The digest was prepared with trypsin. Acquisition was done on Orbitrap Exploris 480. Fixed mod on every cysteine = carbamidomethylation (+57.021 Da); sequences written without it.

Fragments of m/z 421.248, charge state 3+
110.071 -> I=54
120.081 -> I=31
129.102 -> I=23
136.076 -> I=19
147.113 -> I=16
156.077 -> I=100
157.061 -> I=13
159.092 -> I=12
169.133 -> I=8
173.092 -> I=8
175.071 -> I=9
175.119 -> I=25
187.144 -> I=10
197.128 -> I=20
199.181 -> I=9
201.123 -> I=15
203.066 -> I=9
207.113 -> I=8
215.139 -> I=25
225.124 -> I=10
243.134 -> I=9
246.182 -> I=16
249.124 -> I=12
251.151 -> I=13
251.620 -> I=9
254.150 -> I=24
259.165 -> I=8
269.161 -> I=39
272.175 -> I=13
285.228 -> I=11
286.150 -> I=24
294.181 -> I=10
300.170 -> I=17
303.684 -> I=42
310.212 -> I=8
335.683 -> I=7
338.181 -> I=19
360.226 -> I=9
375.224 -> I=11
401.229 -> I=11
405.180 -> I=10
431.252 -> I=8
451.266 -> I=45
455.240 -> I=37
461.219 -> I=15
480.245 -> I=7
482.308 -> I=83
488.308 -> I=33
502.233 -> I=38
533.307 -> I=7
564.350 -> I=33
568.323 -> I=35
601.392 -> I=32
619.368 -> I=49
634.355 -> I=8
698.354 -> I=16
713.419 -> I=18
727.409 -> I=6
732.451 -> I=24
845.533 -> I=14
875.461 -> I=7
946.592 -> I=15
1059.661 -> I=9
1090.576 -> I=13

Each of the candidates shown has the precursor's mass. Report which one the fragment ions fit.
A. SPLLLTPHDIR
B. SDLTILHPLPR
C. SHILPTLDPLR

Answer B: SDLTILHPLPR. Matches among the b and y ions: 1 for A, 9 for B and 3 for C.

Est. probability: 0.99
Ion assignments: 175.119 y1; 272.175 y2; 482.308 y4; 619.368 y5; 732.451 y6; 845.533 y7; 946.592 y8; 1059.661 y9; 203.066 b2; 175.071 a2; 110.071 imm. H